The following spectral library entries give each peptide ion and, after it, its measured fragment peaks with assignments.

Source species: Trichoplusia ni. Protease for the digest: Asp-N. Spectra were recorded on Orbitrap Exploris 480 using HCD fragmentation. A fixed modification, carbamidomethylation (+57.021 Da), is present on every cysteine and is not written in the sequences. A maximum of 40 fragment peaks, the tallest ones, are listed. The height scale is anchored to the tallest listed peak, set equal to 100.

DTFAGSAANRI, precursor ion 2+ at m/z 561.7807
120.081 100 imm(F)
129.066 2 internal-AG
129.102 12
144.066 7
171.077 3
189.087 15 a2
191.118 12 internal-FA-CO
199.071 12 b2-H2O
201.123 3
217.082 17 b2
219.113 6 internal-FA
221.129 4 internal-TF-CO
249.124 5 internal-TF
276.135 2 internal-FAG
318.146 5
346.140 29 b3-H2O
364.151 7 b3
402.246 4 y3
431.235 2
473.282 11 y4
505.283 2
514.272 2
518.271 3
544.323 14 y5
573.671 2
575.290 9
603.570 2
618.755 3
631.355 17 y6
646.330 5
670.365 6 y7-H2O
671.356 5
688.375 88 y7
693.977 2
696.379 2
715.400 4
750.920 2
759.412 57 y8
792.438 11
906.479 18 y9
Assignment confidence: 99%

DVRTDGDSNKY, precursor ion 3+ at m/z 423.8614
129.102 69
131.427 11
136.076 33 imm(Y)
140.618 11
142.087 14
157.061 40
159.441 11
187.108 100 a2
215.103 11 b2
226.119 33
243.145 12 internal-NK
253.093 16
310.177 27 y2
366.178 13
373.183 24 internal-RTD
453.323 11
476.262 11
511.253 20 y4
519.731 16 y9-NH3++
545.232 24
587.283 14 b5
644.304 17 b6
678.163 15
759.330 24 b7
1046.719 14
1075.593 12
Assignment confidence: 99%